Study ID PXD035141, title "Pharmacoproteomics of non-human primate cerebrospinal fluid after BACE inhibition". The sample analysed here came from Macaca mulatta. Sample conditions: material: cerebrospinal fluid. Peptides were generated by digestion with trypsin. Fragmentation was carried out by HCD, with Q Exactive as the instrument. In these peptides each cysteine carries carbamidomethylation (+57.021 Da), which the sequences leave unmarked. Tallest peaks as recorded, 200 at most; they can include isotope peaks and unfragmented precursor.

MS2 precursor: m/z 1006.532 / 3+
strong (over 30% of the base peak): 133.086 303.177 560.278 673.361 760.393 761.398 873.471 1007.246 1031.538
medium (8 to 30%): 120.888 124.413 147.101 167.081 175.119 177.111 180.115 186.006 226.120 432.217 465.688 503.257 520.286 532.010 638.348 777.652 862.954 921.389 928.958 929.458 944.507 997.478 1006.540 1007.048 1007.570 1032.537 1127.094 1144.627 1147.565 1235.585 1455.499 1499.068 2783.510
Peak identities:
175.119,y1
303.177,y2
432.217,y3
503.257,y4
560.278,y5
673.361,y6
760.393,y7
761.398,y7 iso1
873.471,y8
921.389,b9
944.507,y9
1031.538,y10
1032.537,y10 iso1
1144.627,y11
1147.565,b11
Top hit: SSM(ox)SPTTNVLLSPLSVATALSALSLGAEQR
Probability correct: 0.90
Backbone bonds with an ion: 13 of 29
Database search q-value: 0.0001
Observed mass: 3016.574 Da
Residues whose order the peaks leave open: S1-V9, S12-A19